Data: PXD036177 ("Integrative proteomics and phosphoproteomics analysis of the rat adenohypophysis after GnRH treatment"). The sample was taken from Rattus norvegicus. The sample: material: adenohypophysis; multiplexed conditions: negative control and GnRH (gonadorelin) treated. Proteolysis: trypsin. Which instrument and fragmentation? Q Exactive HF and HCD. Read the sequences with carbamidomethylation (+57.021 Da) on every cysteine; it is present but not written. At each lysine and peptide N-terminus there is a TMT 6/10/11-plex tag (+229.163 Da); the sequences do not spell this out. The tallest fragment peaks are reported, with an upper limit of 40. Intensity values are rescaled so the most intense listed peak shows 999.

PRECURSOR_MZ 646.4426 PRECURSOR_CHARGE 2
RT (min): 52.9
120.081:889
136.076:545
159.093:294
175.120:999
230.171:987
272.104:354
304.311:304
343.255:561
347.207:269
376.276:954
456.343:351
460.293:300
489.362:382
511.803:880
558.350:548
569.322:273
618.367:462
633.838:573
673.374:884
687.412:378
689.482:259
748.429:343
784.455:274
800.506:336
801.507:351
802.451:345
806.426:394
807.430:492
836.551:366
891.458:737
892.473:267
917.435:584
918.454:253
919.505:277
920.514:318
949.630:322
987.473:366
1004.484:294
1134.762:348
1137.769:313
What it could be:
#1 LLFSIIK - 50%
#2 ILFSILK - 50%
Measured neutral mass: 1290.871 Da
Peak labels, taking the likeliest candidate:
ion	m/z
y1	376.276
y2	489.362
y4	689.482
y5	836.551
y6	949.630
b1	343.255
b2	456.343
imm. F	120.081
intact tag	230.171